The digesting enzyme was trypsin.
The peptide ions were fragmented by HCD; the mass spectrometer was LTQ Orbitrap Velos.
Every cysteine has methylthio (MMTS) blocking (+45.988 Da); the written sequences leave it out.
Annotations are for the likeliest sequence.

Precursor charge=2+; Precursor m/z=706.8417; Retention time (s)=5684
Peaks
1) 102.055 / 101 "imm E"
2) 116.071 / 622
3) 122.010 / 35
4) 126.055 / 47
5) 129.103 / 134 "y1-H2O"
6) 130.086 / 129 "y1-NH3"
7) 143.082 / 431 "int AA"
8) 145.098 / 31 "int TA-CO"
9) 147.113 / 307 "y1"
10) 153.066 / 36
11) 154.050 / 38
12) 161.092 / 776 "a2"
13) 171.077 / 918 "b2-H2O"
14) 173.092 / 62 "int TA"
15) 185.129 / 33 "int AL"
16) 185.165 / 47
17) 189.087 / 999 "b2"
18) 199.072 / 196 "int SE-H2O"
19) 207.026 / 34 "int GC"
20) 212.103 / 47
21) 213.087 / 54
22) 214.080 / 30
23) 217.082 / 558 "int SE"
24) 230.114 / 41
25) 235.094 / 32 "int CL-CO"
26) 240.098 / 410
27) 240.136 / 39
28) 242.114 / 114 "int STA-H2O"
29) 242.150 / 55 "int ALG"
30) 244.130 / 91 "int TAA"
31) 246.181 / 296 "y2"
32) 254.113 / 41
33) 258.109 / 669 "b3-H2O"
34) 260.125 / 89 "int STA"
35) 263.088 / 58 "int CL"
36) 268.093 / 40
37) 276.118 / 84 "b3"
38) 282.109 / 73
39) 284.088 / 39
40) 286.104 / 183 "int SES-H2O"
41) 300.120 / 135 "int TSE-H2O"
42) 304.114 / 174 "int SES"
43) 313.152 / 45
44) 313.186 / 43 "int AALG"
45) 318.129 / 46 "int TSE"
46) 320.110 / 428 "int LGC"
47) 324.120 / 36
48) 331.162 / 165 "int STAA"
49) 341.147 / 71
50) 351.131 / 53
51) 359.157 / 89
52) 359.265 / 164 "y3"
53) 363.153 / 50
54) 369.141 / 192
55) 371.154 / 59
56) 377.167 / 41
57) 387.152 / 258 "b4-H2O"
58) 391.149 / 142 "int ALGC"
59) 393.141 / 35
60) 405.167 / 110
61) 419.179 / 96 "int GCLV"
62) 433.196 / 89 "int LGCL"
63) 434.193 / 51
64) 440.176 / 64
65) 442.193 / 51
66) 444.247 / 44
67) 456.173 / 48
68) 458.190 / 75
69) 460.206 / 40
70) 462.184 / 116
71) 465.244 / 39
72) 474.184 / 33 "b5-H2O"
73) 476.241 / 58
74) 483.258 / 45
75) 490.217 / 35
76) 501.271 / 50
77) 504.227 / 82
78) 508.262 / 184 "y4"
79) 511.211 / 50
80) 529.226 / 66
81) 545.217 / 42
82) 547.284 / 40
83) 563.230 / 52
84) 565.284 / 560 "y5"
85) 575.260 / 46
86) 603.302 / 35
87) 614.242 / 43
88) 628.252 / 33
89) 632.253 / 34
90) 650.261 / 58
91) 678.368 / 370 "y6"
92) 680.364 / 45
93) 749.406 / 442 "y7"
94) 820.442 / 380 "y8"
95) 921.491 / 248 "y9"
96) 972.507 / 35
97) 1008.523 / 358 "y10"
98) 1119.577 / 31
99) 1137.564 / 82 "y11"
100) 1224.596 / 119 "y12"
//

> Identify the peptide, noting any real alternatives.
* STSESTAALGCLVK, 99%